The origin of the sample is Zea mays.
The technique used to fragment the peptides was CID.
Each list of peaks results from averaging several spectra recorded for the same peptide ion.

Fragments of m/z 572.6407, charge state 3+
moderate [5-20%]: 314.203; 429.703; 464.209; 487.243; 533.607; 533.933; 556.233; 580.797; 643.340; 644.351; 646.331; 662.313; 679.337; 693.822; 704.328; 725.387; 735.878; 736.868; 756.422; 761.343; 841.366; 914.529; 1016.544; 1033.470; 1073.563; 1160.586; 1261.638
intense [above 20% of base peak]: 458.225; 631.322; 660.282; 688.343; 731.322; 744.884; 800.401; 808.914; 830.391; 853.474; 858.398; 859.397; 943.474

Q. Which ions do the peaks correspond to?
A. y7 = 853.474 | y13 2+ = 744.884 | y12 2+ = 688.343 | y11 2+ = 631.322 | y14-NH3 2+ = 800.401 | y14 2+ = 808.914 | y10 2+ = 580.797 | y4 = 487.243 | b10 = 1073.563 | y10 = 1160.586 | y12-H2O 2+ = 679.337 | b6 = 643.340 | y8 = 1016.544 | y13-H2O 2+ = 735.878 | y6 = 756.422 | y11 = 1261.638

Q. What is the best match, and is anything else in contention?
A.
#1 VQLNTSGYPLRPNEK | secure, 99%